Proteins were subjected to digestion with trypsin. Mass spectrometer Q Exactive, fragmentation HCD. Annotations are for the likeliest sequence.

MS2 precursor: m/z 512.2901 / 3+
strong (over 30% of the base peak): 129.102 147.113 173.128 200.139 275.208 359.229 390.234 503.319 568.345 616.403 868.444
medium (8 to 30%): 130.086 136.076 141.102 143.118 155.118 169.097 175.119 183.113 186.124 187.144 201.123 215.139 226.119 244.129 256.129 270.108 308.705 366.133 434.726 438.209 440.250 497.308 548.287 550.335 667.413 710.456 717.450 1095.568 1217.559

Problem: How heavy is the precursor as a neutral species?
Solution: 1533.848 Da, found by subtracting 1.00728 from the m/z and multiplying the difference by 3.

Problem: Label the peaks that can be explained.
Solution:
* 147.113 = y1+ +K
* 275.208 = y2+ +K
* 390.234 = y3+ +D
* 503.319 = y4+ +L
* 616.403 = y5+ +L
* 308.705 = y5++
* 717.450 = y6+ +T
* 359.229 = y6++
* 868.444 = y7+ +C(triox)
* 434.726 = y7++
* 497.308 = b5+
* 568.345 = b6+ +A
* 667.413 = b7+ +V
* 129.102 = y1-H2O+
* 130.086 = y1-NH3+
* 550.335 = b6-H2O+
* 141.102 = int(PA-CO)
* 169.097 = int(PA)
* 173.128 = int(SL-CO)
* 183.113 = int(SL-H2O)
* 187.144 = int(TL-CO)
* 201.123 = int(SL)
* 215.139 = int(TL)
* 244.129 = int(DK)
* 256.129 = int(PAS)
* 366.133 = int(C(triox)TL)
* 440.250 = int(PASLA)

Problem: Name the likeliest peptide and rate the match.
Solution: KPASLAVC(triox)TLLDKK
Est. probability: 90%
Next best: none